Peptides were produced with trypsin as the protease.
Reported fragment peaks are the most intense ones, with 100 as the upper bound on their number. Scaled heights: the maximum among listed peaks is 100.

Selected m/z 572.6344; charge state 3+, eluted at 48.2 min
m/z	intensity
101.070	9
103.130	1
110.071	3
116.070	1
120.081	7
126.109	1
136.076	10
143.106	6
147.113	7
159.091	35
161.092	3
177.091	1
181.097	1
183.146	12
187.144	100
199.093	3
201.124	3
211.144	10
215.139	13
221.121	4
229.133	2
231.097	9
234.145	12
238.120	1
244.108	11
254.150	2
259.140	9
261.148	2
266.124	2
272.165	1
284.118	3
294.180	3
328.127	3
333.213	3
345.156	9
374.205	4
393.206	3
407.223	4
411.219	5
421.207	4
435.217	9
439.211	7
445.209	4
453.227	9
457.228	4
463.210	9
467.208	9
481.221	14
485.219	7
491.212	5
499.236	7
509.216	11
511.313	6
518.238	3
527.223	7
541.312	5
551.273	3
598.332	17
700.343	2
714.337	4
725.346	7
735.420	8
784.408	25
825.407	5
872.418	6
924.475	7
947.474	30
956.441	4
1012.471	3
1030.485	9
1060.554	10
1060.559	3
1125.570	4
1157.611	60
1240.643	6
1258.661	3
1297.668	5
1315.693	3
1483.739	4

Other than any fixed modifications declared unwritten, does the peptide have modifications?
No, none.

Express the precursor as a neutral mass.
1714.881 Da [(m/z − 1.00728) × 3].

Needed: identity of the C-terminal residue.
Lysine (K)

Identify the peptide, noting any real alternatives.
#1 TIWGTPLYWGHAVSK | 0.99

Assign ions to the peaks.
{"187.14": "a2+", "1157.61": "y10+", "159.09": "W immonium", "947.47": "y8+", "784.41": "y7+", "598.33": "y6+", "215.14": "b2+", "234.15": "y2+", "244.11": "internal-WG", "136.08": "Y immonium", "211.14": "internal-PL", "345.16": "internal-WGT", "147.11": "y1+", "1240.64": "y11-H2O+", "541.31": "y5+", "1297.67": "y12-H2O+", "374.21": "internal-PLY", "1483.74": "y13-H2O+", "1258.66": "y11+", "1060.56": "y9+", "110.07": "H immonium", "333.21": "y3+", "266.12": "internal-GHA"}

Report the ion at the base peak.
What appears at m/z 187.144 is a2+, namely the first 2 residues (TI), charge 1+, minus CO.

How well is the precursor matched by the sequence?
The theoretical m/z is 572.6350, which gives an error of -1.0 ppm.